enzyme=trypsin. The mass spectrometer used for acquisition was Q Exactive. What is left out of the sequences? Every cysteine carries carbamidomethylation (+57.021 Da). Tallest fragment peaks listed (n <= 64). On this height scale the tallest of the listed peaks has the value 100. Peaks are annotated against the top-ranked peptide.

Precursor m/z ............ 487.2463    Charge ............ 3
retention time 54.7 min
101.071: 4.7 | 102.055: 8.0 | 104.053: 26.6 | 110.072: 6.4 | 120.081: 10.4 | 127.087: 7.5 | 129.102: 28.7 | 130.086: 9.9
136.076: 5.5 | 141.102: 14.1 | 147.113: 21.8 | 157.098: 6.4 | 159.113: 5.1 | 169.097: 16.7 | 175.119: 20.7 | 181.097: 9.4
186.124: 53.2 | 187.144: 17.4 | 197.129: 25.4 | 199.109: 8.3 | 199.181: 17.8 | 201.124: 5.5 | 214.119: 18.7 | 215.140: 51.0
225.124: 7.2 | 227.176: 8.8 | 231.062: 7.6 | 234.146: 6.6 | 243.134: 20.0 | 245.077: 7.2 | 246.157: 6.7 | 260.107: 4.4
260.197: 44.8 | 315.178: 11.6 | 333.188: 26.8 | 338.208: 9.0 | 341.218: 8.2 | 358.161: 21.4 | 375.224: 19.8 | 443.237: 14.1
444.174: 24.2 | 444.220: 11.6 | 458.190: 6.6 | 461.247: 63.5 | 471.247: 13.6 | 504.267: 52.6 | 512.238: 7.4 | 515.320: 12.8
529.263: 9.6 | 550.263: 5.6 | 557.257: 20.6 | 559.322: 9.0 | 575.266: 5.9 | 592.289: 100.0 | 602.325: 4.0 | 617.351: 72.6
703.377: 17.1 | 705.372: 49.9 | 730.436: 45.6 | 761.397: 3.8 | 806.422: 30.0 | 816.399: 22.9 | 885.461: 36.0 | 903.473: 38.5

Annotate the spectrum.
| m/z | ion |
|---|---|
| 175.119 | y1 +R |
| 246.157 | y2 +A |
| 333.188 | y3 +S |
| 461.247 | y4 +Q |
| 592.289 | y5 +M |
| 705.372 | y6 +L |
| 806.422 | y7 +T |
| 903.473 | y8 +P |
| 214.119 | b2 +NV |
| 444.174 | b4 +DD |
| 557.257 | b5 +L |
| 315.178 | y3-H2O |
| 443.237 | y4-H2O |
| 444.220 | y4-NH3 |
| 575.266 | y5-NH3 |
| 885.461 | y8-H2O |
| 186.124 | a2 |
| 529.263 | a5 |
| 181.097 | internal-PT-H2O |
| 187.144 | internal-TL-CO |
| 197.129 | internal-TL-H2O |
| 199.109 | internal-PT |
| 215.140 | internal-TL |
| 231.062 | internal-DD |
| 260.107 | internal-MQ |
| 101.071 | immonium Q |
| 104.053 | immonium M |

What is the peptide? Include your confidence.
NVDDLPTLMQSAR [0.99]
Likely also present: ELLIEDLK, charge 2, m/z 486.78; its peaks: y1 147.113, b2 243.134, y2 260.197, y3 375.224, y4 504.267, y5 617.351, y6 730.436